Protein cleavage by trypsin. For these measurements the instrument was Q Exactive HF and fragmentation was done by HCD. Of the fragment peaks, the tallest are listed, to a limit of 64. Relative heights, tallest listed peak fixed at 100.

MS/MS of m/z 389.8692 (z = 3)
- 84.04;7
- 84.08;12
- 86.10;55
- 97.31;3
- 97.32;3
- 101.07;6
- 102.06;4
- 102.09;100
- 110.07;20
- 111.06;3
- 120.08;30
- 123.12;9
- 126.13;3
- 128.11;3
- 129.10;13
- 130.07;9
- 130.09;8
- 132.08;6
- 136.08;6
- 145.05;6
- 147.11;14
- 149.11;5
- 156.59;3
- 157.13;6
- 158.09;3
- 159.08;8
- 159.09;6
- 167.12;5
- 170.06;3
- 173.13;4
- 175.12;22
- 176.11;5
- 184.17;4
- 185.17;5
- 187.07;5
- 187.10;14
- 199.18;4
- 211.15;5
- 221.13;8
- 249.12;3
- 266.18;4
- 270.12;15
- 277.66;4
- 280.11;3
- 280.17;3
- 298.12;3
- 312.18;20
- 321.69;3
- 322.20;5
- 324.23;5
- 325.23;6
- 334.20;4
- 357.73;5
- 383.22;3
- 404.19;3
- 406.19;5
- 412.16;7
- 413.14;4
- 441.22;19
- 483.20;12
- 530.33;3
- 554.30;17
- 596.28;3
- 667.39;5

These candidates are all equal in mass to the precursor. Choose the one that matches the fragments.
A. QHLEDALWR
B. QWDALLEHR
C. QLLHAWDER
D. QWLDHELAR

Answer: B

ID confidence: very high
Peak assignments: {"84.04": "immonium E-H2O", "86.10": "immonium L/I", "101.07": "a1", "102.06": "immonium E", "110.07": "immonium H", "156.59": "y2^2+", "158.09": "y1-NH3", "159.09": "immonium W", "175.12": "y1", "277.66": "y4^2+", "298.12": "b2-NH3", "312.18": "y2", "334.20": "y5^2+", "412.16": "b3-H2O", "413.14": "b3-NH3", "441.22": "y3", "483.20": "b4-H2O", "554.30": "y4", "596.28": "b5-H2O", "667.39": "y5"}